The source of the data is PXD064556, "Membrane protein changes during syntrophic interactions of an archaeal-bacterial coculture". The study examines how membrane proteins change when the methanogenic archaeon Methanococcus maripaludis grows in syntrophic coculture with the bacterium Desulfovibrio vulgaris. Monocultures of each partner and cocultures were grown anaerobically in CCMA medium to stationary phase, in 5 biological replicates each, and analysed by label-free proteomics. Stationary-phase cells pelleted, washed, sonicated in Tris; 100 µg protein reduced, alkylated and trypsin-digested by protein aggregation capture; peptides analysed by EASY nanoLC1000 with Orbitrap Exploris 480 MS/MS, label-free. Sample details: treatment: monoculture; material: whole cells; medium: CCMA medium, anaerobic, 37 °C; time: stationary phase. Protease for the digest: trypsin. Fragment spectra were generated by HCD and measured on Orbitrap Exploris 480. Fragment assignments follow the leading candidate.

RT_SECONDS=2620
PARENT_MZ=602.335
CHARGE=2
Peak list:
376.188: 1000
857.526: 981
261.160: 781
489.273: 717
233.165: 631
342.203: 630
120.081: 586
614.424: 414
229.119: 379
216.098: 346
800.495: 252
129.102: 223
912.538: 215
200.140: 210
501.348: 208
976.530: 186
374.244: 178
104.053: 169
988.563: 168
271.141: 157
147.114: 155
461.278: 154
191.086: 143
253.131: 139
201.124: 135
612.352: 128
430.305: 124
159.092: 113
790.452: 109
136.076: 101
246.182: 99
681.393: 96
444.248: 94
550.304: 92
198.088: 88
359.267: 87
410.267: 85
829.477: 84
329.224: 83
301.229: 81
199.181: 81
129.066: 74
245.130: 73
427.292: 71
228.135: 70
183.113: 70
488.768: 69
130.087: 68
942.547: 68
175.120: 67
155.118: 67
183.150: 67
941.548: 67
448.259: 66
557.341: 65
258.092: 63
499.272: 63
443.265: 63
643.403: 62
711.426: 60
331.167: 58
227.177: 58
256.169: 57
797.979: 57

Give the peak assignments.
147.114 → y1 +K
246.182 → y2 +V
359.267 → y3 +L
430.305 → y4 +A
501.348 → y5 +A
614.424 → y6 +L
800.495 → y7 +W
857.526 → y8 +G
988.563 → y9 +M
129.066 → b2 +AG
216.098 → b3 +S
129.102 → y1-18
130.087 → y1-17
198.088 → b3-18
256.169 → internal-LAA
104.053 → imm(M)
159.092 → imm(W)

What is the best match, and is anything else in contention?
AGSMGWLAALVK
Confidence: 99%
Alternative assignments: none in contention

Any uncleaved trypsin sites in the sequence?
No.

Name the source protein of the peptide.
Formate transporter (fdhC, Q6LXP8, Methanococcus maripaludis), residues 166 to 177.

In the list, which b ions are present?
b2 and b3.

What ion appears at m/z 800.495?
It is y7 at m/z 800.495: the last 7 residues (WLAALVK), charge 1+.